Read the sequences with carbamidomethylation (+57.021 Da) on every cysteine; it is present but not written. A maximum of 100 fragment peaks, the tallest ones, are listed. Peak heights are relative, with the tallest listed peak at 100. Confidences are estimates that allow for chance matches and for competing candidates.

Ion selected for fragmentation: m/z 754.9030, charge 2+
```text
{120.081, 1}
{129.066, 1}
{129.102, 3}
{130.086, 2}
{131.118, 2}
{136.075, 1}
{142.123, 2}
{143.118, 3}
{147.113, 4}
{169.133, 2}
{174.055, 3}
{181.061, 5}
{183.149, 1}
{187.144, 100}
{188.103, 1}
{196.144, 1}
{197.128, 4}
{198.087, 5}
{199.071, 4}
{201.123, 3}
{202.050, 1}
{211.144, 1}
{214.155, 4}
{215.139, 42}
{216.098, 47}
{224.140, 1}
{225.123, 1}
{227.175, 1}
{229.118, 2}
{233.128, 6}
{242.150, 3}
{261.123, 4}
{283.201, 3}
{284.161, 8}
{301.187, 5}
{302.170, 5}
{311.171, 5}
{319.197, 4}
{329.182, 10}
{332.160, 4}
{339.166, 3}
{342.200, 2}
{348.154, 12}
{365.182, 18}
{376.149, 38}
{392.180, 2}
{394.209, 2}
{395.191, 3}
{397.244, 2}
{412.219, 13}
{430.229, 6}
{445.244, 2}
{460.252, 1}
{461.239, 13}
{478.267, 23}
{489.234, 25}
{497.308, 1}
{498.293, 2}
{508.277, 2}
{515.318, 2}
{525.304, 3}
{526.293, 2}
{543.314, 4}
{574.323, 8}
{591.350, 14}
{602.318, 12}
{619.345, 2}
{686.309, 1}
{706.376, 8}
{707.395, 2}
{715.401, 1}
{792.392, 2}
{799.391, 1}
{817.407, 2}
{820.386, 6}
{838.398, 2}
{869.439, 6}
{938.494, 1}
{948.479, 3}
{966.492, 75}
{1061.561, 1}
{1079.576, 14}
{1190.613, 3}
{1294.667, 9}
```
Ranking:
  TLSQLPYDILW(+31.99)K - 0.90
Chemical formula: C71H109N15O21
Calculated monoisotopic mass: 1507.7922 Da
Intensity explained: 89%
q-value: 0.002
Measured neutral mass: 1507.791 Da
Order not shown by the fragments: T1-L2
Annotated peaks: 129.102 (y1-H2O) | 130.086 (y1-NH3) | 136.075 (immonium Y) | 147.113 (y1) | 183.149 (int. LP-CO) | 187.144 (a2) | 188.103 (int. SQ-CO) | 197.128 (b2-H2O) | 198.087 (int. SQ-H2O) | 201.123 (int. LS) | 211.144 (int. LP) | 214.155 (int. QL-CO) | 215.139 (b2) | 216.098 (int. SQ) | 227.175 (int. IL) | 229.118 (int. DI) | 233.128 (int. PY-CO) | 242.150 (int. QL) | 261.123 (int. PY) | 284.161 (b3-H2O) | 302.170 (b3) | 311.171 (int. LSQ-H2O) | 329.182 (int. LSQ) | 332.160 (int. LW(+31.99)) | 342.200 (int. DIL) | 348.154 (y2-NH3) | 365.182 (y2) | 376.149 (int. PYD) | 392.180 (int. YDI) | 412.219 (b4-H2O) | 430.229 (b4) | 445.244 (int. ILW(+31.99)) | 460.252 (y3-H2O) | 461.239 (y3-NH3) | 478.267 (y3) | 489.234 (int. LPYD) | 515.318 (a5) | 525.304 (b5-H2O) | 543.314 (b5) | 574.323 (y4-NH3) | 591.350 (y4) | 602.318 (int. PYDIL) | 706.376 (y5) | 820.386 (int. PYDILW(+31.99)) | 869.439 (y6) | 948.479 (y7-H2O) | 966.492 (y7) | 1061.561 (y8-H2O) | 1079.576 (y8) | 1190.613 (y9-NH3) | 1294.667 (y10)

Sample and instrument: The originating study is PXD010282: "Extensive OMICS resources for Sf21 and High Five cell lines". The study's record names Spodoptera frugiperda and Trichoplusia ni. Sample details: strain: Sf21; material: cells; extract: tryptic peptides, high pH reversed-phase prefractionated; method: MaxQuant Andromeda peak list, HCD FTMS. Proteolysis: trypsin. Peaks come from MaxQuant's processed lists, in which most multiply charged fragments are given as 1+.